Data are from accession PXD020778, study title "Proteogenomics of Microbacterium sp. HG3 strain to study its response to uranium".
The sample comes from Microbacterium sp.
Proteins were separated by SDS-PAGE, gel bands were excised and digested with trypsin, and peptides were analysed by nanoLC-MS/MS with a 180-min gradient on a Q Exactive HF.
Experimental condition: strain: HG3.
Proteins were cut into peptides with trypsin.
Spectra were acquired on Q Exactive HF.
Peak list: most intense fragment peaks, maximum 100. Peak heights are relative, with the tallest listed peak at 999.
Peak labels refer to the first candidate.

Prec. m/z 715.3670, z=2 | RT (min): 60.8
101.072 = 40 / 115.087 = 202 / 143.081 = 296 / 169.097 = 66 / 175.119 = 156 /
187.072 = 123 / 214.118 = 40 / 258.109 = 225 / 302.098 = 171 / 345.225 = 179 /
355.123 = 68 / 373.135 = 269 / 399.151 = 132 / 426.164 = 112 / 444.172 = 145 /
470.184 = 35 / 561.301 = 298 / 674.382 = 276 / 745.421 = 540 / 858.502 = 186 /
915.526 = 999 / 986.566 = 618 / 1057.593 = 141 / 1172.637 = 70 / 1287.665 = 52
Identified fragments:
175.12 y1
345.23 y3
561.30 y5
674.38 y6
745.42 y7
858.50 y8
915.53 y9
986.57 y10
1057.59 y11
1172.64 y12
1287.67 y13
143.08 b2
258.11 b3
373.14 b4
444.17 b5
355.12 b4-H2O
426.16 b5-H2O
115.09 a2
187.07 internal AD
302.10 internal ADD
Proposed sequence: AADDAAGLAISEGLR (99%)
Formula: C59H100N18O23; Mass error: -1.0 ppm; Bonds covered: 11 of 14; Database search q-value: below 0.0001; Neutral mass: 1428.719 Da; Order taken from the database: S11-E12, G13-L14